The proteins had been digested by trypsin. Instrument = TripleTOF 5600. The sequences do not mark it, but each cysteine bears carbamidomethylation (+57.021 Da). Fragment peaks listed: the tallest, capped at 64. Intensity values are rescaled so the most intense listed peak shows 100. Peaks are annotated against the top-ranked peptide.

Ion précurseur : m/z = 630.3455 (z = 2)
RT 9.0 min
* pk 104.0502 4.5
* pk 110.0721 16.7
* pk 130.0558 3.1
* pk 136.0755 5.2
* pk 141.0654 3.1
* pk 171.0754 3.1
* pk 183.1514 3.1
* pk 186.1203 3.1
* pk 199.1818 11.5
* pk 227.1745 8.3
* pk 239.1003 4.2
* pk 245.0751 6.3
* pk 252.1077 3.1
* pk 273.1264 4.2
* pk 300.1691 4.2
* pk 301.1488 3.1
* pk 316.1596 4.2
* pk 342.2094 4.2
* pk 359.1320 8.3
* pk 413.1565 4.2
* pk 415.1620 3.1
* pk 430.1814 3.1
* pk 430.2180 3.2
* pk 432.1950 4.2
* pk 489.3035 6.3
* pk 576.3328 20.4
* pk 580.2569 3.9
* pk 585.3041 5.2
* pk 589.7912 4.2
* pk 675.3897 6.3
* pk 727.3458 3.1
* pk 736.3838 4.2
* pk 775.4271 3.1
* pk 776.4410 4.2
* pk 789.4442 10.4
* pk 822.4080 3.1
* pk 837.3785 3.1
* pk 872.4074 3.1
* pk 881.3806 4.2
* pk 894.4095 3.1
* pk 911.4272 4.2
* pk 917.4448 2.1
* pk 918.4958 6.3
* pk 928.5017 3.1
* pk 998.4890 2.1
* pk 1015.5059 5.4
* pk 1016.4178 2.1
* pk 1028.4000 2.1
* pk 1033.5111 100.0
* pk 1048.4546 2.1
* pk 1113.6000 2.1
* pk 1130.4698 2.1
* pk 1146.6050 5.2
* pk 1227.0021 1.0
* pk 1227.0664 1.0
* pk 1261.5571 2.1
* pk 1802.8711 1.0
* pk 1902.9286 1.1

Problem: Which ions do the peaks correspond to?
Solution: 489.30 is y4; 576.33 is y5; 789.44 is y7; 918.50 is y8; 1033.51 is y9; 1146.61 is y10; 227.17 is b2; 1113.60 is b10; 1015.51 is y9-18; 199.18 is a2; 245.08 is int(DE); 301.15 is int(NVS)

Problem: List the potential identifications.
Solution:
1. LIDENVSTQLK 0.99

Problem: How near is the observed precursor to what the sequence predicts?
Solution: The calculated m/z comes out at 630.3457, for an error of -0.3 ppm.

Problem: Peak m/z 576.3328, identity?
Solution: m/z 576.3328 is assigned as y5, that is, the last 5 residues (STQLK), charge 1+.